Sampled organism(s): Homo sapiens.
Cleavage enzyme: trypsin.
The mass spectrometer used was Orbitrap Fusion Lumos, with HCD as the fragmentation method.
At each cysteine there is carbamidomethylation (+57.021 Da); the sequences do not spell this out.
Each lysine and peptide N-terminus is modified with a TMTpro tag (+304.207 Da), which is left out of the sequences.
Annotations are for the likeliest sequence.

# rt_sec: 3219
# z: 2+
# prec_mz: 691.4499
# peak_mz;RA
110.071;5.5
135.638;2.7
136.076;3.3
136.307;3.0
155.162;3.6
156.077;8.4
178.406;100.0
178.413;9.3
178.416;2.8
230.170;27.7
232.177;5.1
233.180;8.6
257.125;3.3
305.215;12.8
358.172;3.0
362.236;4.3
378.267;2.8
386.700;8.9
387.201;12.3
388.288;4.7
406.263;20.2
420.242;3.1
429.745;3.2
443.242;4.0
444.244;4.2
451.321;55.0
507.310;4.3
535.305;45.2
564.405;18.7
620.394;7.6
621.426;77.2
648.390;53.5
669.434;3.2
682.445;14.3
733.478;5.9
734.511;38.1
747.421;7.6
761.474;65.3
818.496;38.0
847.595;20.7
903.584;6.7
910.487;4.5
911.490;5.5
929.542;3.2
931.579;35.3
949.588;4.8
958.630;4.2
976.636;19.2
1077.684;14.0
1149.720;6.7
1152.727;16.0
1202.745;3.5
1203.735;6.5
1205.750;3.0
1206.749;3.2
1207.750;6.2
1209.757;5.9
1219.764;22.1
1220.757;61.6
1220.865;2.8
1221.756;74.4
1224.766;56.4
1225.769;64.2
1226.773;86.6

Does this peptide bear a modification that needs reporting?
No modification to report.

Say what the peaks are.
621.426,y3
761.474,b4
451.321,y1
648.390,b3
535.305,b2
734.511,y4
818.496,b5
931.579,b6
847.595,y5
406.263,b1
976.636,y6
564.405,y2
682.445,parent-18^2
305.215,tag ion
620.394,a3
903.584,a6
733.478,a4
507.310,a2
958.630,y6-18
378.267,a1

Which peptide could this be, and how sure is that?
TELLGLK, probability 99%